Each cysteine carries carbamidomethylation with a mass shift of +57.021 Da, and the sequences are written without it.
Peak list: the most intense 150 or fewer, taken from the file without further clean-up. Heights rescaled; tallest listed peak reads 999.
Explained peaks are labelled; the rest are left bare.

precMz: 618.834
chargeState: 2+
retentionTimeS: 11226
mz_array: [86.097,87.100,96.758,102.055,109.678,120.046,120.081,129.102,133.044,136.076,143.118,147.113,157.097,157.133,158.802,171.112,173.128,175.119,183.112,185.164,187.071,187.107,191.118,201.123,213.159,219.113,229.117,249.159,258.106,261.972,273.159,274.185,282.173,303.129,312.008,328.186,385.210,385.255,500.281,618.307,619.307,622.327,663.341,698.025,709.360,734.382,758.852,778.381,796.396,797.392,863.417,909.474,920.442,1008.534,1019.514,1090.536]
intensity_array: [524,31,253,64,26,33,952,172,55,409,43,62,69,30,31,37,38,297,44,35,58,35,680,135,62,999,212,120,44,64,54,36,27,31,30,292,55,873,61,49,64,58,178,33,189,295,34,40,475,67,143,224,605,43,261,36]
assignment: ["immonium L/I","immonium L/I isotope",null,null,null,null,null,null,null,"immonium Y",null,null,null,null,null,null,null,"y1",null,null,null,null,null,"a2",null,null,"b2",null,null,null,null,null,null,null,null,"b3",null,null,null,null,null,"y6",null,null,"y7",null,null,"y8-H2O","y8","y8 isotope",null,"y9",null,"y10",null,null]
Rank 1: LDVLSSGGGLYR (99%)
Mods: none; Calculated monoisotopic mass: 1235.6510 Da; Intensity explained: 30%; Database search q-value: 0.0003; Order not shown by the fragments: L1-D2, G7-Y11

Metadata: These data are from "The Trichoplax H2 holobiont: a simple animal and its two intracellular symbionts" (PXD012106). Source organism: Trichoplax sp. H2. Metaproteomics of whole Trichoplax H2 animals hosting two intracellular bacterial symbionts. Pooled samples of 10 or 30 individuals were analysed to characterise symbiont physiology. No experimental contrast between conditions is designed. Sample conditions: material: whole animals. Digested with trypsin. Peptides were fragmented with HCD and the spectra were recorded on Q Exactive.